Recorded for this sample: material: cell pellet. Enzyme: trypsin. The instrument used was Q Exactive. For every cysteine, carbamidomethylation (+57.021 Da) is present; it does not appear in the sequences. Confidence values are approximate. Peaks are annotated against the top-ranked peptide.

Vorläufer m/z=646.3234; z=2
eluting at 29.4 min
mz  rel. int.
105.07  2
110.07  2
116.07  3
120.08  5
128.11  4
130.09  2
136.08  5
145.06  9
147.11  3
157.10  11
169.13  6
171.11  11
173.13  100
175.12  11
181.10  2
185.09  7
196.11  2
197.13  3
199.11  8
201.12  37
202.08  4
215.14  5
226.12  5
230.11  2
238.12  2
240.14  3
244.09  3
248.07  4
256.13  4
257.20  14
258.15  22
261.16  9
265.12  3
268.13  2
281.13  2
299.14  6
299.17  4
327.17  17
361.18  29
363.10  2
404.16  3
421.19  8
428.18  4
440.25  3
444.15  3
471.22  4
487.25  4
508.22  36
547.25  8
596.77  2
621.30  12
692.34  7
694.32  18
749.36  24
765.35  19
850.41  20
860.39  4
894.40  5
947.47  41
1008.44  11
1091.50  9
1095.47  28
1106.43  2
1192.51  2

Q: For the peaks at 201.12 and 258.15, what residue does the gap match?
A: The two peaks differ by 57.03; this matches glycine (G), residue mass 57.02.

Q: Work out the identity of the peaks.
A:
mz,ion
130.09,y1-NH3+
145.06,GS internal
147.11,y1+
157.10,SP-CO internal
171.11,LG internal
173.13,a2+
181.10,PT-H2O internal
185.09,SP internal
199.11,PT internal
201.12,b2+
230.11,TGA internal
238.12,PTG-H2O internal
240.14,b3-H2O+
248.07,SC internal
256.13,PTG internal
258.15,b3+
261.16,y2+
327.17,b4-H2O+
404.16,y3-NH3+
421.19,y3+
440.25,PTGAI internal
508.22,y4+
621.30,y5+
692.34,y6+
749.36,y7+
850.41,y8+
947.47,y9+

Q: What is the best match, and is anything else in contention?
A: SLGSPTGAISCNK
P(correct): 99%
Alternatives: none close
Probable co-eluting peptide: VPSNEAFADGER/2 at m/z 646.30, with y1+ 175.12, b2+ 197.13, y3+ 361.18, y5+ 547.25, y6+ 694.32, y7+ 765.35, y8+ 894.40, y9+ 1008.44, y10+ 1095.47